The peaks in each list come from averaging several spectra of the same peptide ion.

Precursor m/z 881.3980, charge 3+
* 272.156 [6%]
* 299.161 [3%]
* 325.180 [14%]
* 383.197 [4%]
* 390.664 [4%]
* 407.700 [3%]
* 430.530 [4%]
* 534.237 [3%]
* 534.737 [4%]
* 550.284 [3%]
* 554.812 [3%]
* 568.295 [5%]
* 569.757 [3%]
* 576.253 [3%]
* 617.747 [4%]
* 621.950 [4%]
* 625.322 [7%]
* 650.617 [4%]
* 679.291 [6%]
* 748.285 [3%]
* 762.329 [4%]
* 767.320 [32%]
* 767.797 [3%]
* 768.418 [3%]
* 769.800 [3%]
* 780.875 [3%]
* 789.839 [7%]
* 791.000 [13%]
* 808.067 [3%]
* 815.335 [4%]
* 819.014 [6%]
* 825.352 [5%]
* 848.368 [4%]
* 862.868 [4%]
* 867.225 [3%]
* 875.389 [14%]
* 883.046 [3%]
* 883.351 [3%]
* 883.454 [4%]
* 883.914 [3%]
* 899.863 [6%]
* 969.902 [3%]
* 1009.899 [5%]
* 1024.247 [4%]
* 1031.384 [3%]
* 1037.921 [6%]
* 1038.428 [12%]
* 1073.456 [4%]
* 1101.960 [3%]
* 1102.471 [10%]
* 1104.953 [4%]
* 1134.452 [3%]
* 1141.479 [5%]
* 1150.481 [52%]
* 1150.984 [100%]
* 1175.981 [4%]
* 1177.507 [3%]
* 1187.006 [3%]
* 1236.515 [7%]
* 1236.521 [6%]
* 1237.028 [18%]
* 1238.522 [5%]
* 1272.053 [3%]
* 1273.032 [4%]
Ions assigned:
| m/z | ion |
|---|---|
| 679.29 | y12(2+) |
| 1037.92 | y19(2+) |
| 1073.46 | y20(2+) +A |
| 1101.96 | y21(2+) +G |
| 1150.48 | y22(2+) +P |
| 791.00 | y23(3+) +A |
| 1236.52 | y24(2+) +T |
| 1272.05 | y25(2+) +A |
| 848.37 | y25(3+) |
| 272.16 | b3 +VAT |
| 568.30 | b7 |
| 625.32 | b8 +G |
| 1141.48 | y22-H2O(2+) |
| 1177.51 | y23-NH3(2+) |
| 325.18 | b4-H2O |
| 550.28 | b7-H2O |
| 875.39 | prec-H2O(3+) |
| 1038.43 | y19(2+) isotope |
| 1150.98 | y22(2+) isotope |
First choice: VATAPGAGGYGYGYGYAGFEGEEDRK - high
Chemical formula: C118H164N30O40; Bond coverage: 9 of 25; Residues the ladder does not order: G9-Y14, G15-K26

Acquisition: Biological source: Zea mays. For these spectra the fragmentation method was CID.